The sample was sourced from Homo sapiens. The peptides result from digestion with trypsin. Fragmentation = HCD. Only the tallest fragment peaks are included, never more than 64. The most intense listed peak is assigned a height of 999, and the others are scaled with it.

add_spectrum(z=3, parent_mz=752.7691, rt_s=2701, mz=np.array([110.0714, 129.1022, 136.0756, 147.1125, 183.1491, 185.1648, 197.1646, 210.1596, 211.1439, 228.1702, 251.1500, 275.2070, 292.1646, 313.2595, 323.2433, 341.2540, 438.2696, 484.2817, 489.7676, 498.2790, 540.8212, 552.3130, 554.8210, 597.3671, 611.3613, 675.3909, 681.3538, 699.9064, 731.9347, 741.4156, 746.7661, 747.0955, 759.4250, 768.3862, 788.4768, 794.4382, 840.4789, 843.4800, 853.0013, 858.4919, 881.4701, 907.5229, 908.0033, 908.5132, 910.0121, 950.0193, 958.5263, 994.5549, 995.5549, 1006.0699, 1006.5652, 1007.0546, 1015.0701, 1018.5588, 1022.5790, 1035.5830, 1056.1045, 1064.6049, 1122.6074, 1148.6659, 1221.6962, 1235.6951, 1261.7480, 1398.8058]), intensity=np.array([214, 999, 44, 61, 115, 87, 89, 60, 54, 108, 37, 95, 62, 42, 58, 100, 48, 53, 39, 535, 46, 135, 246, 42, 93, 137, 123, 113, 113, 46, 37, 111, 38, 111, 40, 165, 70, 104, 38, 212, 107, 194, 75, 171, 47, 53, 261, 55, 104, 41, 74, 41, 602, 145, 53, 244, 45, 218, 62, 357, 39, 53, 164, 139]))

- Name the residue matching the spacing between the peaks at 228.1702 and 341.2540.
  gap=113.0838; residue=leucine or isoleucine (L/I); residue mass=113.0841

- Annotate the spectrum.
  y1 +K = 147.1125 | y2 +K = 275.2070 | y3 +Y = 438.2696 | y4 +N = 552.3130 | y5 +E = 681.3538 | y6 +L = 794.4382 | y7 +L = 907.5229 | y8 +Q = 1035.5830 | y9 +I = 1148.6659 | y10 +L = 1261.7480 | y11 +H = 1398.8058 | y11++ = 699.9064 | y14++ +STV = 843.4800 | y15++ +E = 908.0033 | y16++ +T = 958.5263 | y17++ +I = 1015.0701 | y18++ +V = 1064.6049 | b2 +KV = 228.1702 | b3 +I = 341.2540 | b7 = 759.4250 | b8 +V = 858.4919 | b9 +H = 995.5549 | b9++ = 498.2790 | b10++ +L = 554.8210 | b11++ +I = 611.3613 | b12++ +Q = 675.3909 | b13++ +L = 731.9347 | b14++ +L = 788.4768 | b15++ +E = 853.0013 | b16++ +N = 910.0121 | y1-H2O = 129.1022 | y8-NH3 = 1018.5588 | y16-NH3++ = 950.0193 | y17-H2O++ = 1006.0699 | b2-H2O = 210.1596 | b2-NH3 = 211.1439 | b3-H2O = 323.2433 | b7-H2O = 741.4156 | b8-H2O = 840.4789 | b9-NH3++ = 489.7676 | a3 = 313.2595 | parent-H2O+++ = 746.7661 | parent-NH3+++ = 747.0955 | internal HL = 251.1500 | internal YK = 292.1646 | imm H = 110.0714 | imm Y = 136.0756 | y17-H2O++ isotope = 1006.5652

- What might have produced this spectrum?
  * KVITESTVHLIQLLENYKK, 99%